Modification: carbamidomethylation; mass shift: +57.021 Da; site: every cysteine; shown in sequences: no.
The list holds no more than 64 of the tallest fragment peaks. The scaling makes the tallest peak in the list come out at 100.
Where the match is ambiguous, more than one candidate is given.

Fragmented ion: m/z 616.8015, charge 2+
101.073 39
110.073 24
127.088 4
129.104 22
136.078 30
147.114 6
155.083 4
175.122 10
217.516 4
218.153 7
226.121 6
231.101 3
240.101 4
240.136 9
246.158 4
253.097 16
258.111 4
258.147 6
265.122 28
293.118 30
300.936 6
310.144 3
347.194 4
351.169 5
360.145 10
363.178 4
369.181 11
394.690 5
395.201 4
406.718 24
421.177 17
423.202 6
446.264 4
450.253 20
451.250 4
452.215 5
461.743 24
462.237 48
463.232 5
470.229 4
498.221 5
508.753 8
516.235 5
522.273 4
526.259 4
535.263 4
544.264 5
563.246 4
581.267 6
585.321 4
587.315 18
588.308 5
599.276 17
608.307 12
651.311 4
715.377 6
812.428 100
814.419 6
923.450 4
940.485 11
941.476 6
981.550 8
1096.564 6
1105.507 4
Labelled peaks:
  175.122 y1 +R
  246.158 y2 +A
  450.253 y4 +GF
  587.315 y5 +H
  715.377 y6 +Q
  812.428 y7 +P
  406.718 y7(2+)
  940.485 y8 +Q
  293.118 b2 +YE
  421.177 b3 +Q
  462.237 y8-NH3(2+)
  526.259 y9-H2O(2+)
  265.122 a2
  226.121 int(QP)
  240.101 int(EQ-H2O)
  258.111 int(EQ)
  101.073 immonium Q
  110.073 immonium H
  136.078 immonium Y
Ranking:
1) YEQPQHGFAR: 99%
Mods: none | Elemental formula: C55H77N17O16 | Monoisotopic mass: 1231.5734 Da | Mass error: +12.2 ppm | Cleavages seen: 7 of 9 | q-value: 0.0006

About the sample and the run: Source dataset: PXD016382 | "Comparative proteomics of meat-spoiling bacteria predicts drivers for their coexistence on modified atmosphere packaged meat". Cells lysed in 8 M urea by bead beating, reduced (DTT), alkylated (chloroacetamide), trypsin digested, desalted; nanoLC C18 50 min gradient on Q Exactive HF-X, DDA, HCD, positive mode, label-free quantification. Sample details: material: bacterial cells; medium: meat simulation medium; time: exponential growth phase. Protease for the digest: trypsin. Which instrument and fragmentation? Q Exactive HF-X and HCD.